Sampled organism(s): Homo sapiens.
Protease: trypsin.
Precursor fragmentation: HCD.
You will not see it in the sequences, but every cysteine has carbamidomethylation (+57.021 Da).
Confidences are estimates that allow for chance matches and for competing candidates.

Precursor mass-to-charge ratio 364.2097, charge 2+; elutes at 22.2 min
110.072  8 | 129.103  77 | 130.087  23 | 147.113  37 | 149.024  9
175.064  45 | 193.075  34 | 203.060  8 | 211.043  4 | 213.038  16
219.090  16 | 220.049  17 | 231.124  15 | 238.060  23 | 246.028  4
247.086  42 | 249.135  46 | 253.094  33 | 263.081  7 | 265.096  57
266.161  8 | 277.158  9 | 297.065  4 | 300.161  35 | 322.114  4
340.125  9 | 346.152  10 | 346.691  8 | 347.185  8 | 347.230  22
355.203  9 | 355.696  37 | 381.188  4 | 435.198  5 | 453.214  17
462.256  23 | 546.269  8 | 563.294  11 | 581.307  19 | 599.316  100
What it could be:
1. KHDSIK, probability 85%
Formula: C31H54N10O10; Cleavages seen: 4 of 5; Precursor neutral mass: 726.405 Da
Peak annotations:
y5: 599.316
y1-H2O: 129.103
b2-NH3: 249.135
y1: 147.113
precursor-NH3²⁺: 355.696
y5²⁺: 300.161
internal HD: 253.094
y1-NH3: 130.087
y4: 462.256
y3: 347.230
b5: 581.307
b5-H2O: 563.294
precursor-H2O²⁺: 355.203
internal HDS: 340.125
b2: 266.161
H immonium: 110.072
b3: 381.188
internal HDS-H2O: 322.114